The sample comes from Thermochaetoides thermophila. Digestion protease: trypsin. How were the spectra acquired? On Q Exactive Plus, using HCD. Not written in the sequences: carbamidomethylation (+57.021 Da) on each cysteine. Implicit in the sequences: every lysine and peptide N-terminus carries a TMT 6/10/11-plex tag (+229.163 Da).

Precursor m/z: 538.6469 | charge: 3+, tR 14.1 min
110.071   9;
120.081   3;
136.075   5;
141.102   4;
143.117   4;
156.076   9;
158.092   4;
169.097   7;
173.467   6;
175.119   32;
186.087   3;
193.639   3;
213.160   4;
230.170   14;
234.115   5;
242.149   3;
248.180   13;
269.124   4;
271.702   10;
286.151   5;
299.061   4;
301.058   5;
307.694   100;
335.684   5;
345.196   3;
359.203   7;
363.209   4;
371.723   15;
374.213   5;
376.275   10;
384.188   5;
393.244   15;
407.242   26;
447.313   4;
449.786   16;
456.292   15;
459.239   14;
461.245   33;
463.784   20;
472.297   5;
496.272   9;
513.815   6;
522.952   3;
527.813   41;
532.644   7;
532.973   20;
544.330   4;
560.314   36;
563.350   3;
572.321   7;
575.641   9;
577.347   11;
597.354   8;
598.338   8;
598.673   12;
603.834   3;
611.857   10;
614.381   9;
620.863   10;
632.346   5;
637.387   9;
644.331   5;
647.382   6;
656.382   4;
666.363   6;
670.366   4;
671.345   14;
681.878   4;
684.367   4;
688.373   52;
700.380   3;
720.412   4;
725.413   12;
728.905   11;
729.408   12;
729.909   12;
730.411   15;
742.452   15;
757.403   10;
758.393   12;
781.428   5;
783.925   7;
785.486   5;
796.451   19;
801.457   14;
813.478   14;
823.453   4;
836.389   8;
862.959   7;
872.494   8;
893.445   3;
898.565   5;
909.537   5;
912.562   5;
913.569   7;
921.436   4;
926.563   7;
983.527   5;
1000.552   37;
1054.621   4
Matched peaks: 158.092 y1-NH3 | 175.119 y1 | 193.639 b1++ | 230.170 tag ion | 242.149 IQ internal | 286.151 y2-NH3 | 307.694 b3++ | 335.684 y6-H2O++ | 363.209 b4-NH3++ | 371.723 b4++ | 374.213 y3 | 407.242 b5++ | 461.245 y4 | 463.784 b6++ | 527.813 b7++ | 532.644 p-H2O+++ | 532.973 p-NH3+++ | 560.314 y5 | 577.347 b8++ | 597.354 b3-NH3 | 611.857 b9-H2O++ | 614.381 b3 | 620.863 b9++ | 647.382 b10-H2O++ | 656.382 b10++ | 670.366 y6-H2O | 671.345 y6-NH3 | 688.373 y6 | 720.412 b11++ | 725.413 b4-NH3 | 785.486 a5 | 796.451 b5-NH3 | 801.457 y7 | 813.478 b5 | 872.494 y8 | 898.565 a6 | 909.537 b6-NH3 | 926.563 b6 | 983.527 y9-NH3 | 1000.552 y9 | 1054.621 b7
Likeliest peptide: RLDQAIQVSAQR [confident, 99%]
Mods: only the fixed ones; Formula: C65[13C]4H121N22[15N]O21; Calculated monoisotopic mass: 1612.9212 Da; Share of listed intensity explained: 60%; Bonds covered: 10 of 11; Protein match: ABC transporter domain-containing protein (CTHT_0041040, G0SA53); Position in protein: 96-107; Precursor neutral mass: 1612.919 Da; Stretches of unproven order: L2-D3